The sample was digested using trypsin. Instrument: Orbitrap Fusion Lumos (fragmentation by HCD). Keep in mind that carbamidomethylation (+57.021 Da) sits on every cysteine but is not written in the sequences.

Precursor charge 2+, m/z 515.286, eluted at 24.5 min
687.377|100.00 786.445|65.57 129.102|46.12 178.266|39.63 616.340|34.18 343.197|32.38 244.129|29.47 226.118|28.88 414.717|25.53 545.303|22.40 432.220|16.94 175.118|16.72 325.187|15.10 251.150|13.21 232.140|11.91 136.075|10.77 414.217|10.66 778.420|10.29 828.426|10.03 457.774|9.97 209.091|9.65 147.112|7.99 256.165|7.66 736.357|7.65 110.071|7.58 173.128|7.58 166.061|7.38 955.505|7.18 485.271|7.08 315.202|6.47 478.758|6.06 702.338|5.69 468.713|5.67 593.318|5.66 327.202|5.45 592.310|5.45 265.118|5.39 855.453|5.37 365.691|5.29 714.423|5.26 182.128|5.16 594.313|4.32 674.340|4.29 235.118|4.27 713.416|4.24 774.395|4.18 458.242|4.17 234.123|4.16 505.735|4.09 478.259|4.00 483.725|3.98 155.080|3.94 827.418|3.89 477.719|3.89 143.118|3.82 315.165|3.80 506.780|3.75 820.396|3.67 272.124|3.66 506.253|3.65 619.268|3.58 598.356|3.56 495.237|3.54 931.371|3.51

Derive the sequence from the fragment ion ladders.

With m/z 515.286 and charge 2+, the precursor has a neutral mass of 1028.557 Da.

Here is the y series, read from the C-terminus and starting from water plus a proton (19.018):
y1 175.118: +156.100 = R
y2 232.140: +57.022 = G
y4 432.220: +200.080 = possibly A + E
y5 545.303: +113.083 = L/I
y6 616.340: +71.037 = A
y7 687.377: +71.037 = A
y8 786.445: +99.068 = V
MH+ exceeds the last y ion by 243.12, corresponding to possibly D + K, or G + W, or R + S

Reading the b ions from the N-terminus, with a proton (1.007) as the start:
b2 244.129: +243.122 = possibly D + K, or R + S
b3 343.197: +99.068 = V
b5 485.271: +142.074 = maybe A + A
b6 598.356: +113.085 = L/I
b 855.453: +257.097 = possibly A + W, or C(+57.02) + P, or E + Q
Interval from the last b ion to the full peptide (MH+ less H2O): 156.10 = R

From these steps alone: [243.122]VAAL[200.080]GR. L = Leu or Ile.

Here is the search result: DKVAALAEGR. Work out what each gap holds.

- DK: calculated 243.122, observed 243.122
- AE: calculated 200.080, observed 200.080
The peptide's calculated mass is 1028.561 Da.

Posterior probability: 99%
What each peak is:
ion	m/z
y1+	175.118
b2-H2O+	226.118
y2+	232.140
b2+	244.129
internal-AAL	256.165
a3+	315.202
b3-H2O+	325.187
internal-AALA	327.202
b3+	343.197
y4+	432.220
y9++	457.774
b5+	485.271
y5+	545.303
b6+	598.356
y6+	616.340
y7+	687.377
y8+	786.445
b9+	855.453